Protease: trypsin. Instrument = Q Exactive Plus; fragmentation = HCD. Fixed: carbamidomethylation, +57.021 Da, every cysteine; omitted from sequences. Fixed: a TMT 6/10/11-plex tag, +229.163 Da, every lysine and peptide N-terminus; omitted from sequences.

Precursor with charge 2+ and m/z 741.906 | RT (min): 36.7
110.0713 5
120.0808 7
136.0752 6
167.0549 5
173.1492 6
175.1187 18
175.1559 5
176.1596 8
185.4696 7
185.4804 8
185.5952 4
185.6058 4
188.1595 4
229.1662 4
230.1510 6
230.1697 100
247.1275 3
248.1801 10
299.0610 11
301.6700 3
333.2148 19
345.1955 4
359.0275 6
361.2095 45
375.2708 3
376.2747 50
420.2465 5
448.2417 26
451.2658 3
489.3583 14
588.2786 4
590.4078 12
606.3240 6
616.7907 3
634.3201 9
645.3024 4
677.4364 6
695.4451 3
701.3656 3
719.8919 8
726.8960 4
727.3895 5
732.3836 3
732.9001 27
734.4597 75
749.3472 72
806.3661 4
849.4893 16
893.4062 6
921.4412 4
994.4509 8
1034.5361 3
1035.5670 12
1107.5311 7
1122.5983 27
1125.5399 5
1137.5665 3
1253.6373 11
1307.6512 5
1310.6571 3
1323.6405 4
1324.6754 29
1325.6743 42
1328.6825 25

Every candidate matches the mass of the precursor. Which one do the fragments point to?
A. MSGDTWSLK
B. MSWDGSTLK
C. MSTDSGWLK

MSWDGSTLK, listed as B.

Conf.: 99%
Identified fragments: 230.1697: intact tag; 333.2148: a1; 361.2095: b1; 376.2747: y1; 420.2465: a2; 448.2417: b2; 489.3583: y2; 590.4078: y3; 606.3240: a3; 634.3201: b3; 677.4364: y4; 732.9001: parent-H2O++; 734.4597: y5; 749.3472: b4; 806.3661: b5; 849.4893: y6; 893.4062: b6; 994.4509: b7; 1035.5670: y7; 1107.5311: b8; 1122.5983: y8